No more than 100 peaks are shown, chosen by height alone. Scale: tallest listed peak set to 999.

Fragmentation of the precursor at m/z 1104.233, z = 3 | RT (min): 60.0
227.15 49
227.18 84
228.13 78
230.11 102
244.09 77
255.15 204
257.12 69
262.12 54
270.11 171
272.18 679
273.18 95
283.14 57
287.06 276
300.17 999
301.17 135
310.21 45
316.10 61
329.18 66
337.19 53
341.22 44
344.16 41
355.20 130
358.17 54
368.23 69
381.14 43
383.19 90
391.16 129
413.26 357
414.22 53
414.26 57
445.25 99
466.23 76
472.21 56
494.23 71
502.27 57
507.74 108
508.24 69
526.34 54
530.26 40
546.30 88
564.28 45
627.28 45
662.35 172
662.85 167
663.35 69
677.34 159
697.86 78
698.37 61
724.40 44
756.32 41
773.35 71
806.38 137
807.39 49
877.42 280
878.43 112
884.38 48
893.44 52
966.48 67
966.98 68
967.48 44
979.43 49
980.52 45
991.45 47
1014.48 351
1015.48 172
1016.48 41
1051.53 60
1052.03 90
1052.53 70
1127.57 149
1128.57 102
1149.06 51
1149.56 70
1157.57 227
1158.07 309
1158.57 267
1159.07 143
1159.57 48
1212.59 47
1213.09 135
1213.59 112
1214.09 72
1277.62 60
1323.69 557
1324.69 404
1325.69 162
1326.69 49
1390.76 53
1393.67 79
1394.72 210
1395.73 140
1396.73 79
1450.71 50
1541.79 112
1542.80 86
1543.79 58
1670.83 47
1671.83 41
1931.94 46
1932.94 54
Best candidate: WLILNTQQPDGIFNEFAPVIHAEMTGNVR
Conf.: 0.99
Modifications: none
Molecular formula: C150H228N40O43S
Theoretical neutral mass: 3309.6605 Da
Intensity explained: 84%
Bond coverage: 17 of 28
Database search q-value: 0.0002
Neutral mass: 3309.677 Da
Residues the ladder does not order: W1-L2, N5-Q8, P9-D10, G11-I12, F13-N14, P18-V19, G26-R29
Labelled peaks: 300.17 is b2, 272.18 is a2, 1323.69 is y12, 1324.69 is y12 13C, 413.26 is b3, 1014.48 is y9, 1158.07 is y21^2 13C, 877.42 is y8, 1158.57 is y21^2 13C2, 1157.57 is y21^2, 1394.72 is y13, 1015.48 is y9 13C, 662.35 is y12^2, 270.11 is int PDG, 662.85 is y12^2 13C, 1325.69 is y12 13C2, 677.34 is y6, 1127.57 is y10, 1159.07 is y21^2 13C3, 1395.73 is y13 13C, 806.38 is y7, 301.17 is b2 13C, 1213.09 is y22-17^2, 391.16 is int FNE, 1213.59 is y22-17^2 13C, 878.43 is y8 13C, 1541.79 is y14, 507.74 is y9^2, 230.11 is int TQ, 1128.57 is y10 13C, 445.25 is y4, 273.18 is a2 13C, 1052.03 is y19^2 13C, 383.19 is int PDGI, 546.30 is y5, 1542.80 is y14 13C, 227.18 is int LI, 1396.73 is y13 13C2, 228.13 is int LN, 697.86 is y13^2, 244.09 is int NE, 1214.09 is y22-17^2 13C2, 1052.53 is y19^2 13C2, 257.12 is int QQ, 663.35 is y12^2 13C2, 508.24 is y9^2 13C, 966.98 is y17^2 13C, 966.48 is y17^2, 329.18 is int LNT, 698.37 is y13^2 13C, 1051.53 is y19^2, 1543.79 is y14 13C2, 414.26 is b3 13C, 472.21 is int NTQQ, 1932.94 is y17 13C, 262.12 is int FN, 526.34 is b4, 358.17 is int TQQ, 1326.69 is y12 13C3, 807.39 is y7 13C, 1670.83 is y15, 1212.59 is y22-18^2, 1931.94 is y17, 564.28 is y10^2, 310.21 is int PVI, 980.52 is b8-17, 967.48 is y17^2 13C2, 341.22 is int ILN, 724.40 is b6-17, 344.16 is int NTQ, 1016.48 is y9 13C2, 1671.83 is y15 13C, 530.26 is int PDGIF

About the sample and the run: The sample was digested using trypsin. Setup: Q Exactive, HCD.